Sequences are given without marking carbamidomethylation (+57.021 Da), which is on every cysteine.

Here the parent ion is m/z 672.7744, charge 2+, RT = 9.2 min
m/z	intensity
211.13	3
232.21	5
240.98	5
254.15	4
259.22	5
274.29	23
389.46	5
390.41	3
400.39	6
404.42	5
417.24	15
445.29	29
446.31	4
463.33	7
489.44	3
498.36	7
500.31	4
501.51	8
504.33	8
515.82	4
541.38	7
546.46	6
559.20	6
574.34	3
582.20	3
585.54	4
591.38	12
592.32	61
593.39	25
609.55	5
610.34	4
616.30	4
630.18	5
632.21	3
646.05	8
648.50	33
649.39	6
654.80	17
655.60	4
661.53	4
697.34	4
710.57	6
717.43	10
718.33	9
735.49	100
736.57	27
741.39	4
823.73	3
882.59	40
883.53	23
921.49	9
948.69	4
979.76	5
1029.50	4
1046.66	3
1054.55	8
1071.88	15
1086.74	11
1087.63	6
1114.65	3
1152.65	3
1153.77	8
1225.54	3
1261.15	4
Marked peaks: 259.22 -> b2, 274.29 -> y2, 389.46 -> y3, 445.29 -> b4-18, 463.33 -> b4, 504.33 -> y4, 574.34 -> y5-17, 591.38 -> y5, 592.32 -> b5-18, 593.39 -> b5-18 isotope, 610.34 -> b5, 648.50 -> y6, 649.39 -> y6 isotope, 697.34 -> b6, 717.43 -> y7-18, 735.49 -> y7, 736.57 -> y7 isotope, 882.59 -> y8, 883.53 -> y8 isotope, 1029.50 -> y9, 1086.74 -> y10, 1087.63 -> y10 isotope, 1152.65 -> b11-18
Best match: EEGFM(+15.99)SGSDDVR
Estimated probability: 0.99
Mods: oxidation on M5 | Calculated monoisotopic mass: 1343.5300 Da | Precursor mass error: +3.2 ppm | Share of listed intensity explained: 66% | Neutral mass: 1343.534 Da

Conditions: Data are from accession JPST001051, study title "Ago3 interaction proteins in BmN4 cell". The sample was taken from Bombyx mori. Conditions of this sample: strain: BmN4; material: cell lysate; extract: anti-Ago3 immunoprecipitate. Protein digestion was performed with trypsin. Acquisition details: instrument LTQ Orbitrap Velos, fragmentation CID. Fragment m/z values are accurate only to about 0.5.